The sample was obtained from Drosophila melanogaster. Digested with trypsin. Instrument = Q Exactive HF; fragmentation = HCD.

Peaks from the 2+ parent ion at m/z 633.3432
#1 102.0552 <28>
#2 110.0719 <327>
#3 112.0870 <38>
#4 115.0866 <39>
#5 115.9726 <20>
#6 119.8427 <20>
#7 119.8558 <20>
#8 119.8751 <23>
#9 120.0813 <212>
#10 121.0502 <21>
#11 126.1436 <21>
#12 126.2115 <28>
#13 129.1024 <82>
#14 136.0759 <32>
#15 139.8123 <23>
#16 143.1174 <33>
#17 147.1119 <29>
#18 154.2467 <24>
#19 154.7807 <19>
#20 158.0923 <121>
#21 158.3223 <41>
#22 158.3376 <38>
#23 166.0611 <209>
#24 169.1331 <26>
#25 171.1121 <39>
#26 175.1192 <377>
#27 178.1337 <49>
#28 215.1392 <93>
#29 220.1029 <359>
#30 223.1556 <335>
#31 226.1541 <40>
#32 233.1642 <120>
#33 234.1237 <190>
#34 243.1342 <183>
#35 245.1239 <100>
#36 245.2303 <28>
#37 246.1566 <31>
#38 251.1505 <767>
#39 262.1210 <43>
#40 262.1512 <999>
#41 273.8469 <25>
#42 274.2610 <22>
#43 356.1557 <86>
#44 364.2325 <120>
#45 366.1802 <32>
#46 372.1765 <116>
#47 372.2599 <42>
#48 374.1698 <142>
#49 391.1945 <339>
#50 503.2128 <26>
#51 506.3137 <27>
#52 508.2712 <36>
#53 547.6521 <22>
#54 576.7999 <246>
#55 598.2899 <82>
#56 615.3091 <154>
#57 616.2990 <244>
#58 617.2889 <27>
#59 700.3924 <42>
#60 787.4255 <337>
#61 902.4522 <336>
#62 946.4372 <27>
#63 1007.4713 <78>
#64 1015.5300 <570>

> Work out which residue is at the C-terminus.
Arginine, R.

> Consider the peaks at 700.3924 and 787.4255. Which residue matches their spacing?
Delta = 87.0331; match: serine (S) (residue mass 87.0320).

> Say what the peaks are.
175.12 [y1 +R], 246.16 [y2 +A], 506.31 [y4 +LF], 700.39 [y6 +GH], 787.43 [y7 +S], 902.45 [y8 +D], 1015.53 [y9 +L], 508.27 [y9(2+)], 576.80 [y10(2+) +H], 251.15 [b2 +LH], 364.23 [b3 +L], 158.09 [y1-NH3], 223.16 [a2], 366.18 [int HLD], 110.07 [H immonium], 112.09 [R-NH3 immonium], 120.08 [F immonium]

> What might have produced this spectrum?
LHLDSGHLFAR, probability 0.99

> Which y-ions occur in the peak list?
y1, y2, y4, y6, y7, y8, y9 and y10.

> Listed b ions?
b2 and b3.

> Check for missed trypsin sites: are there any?
Zero missed sites.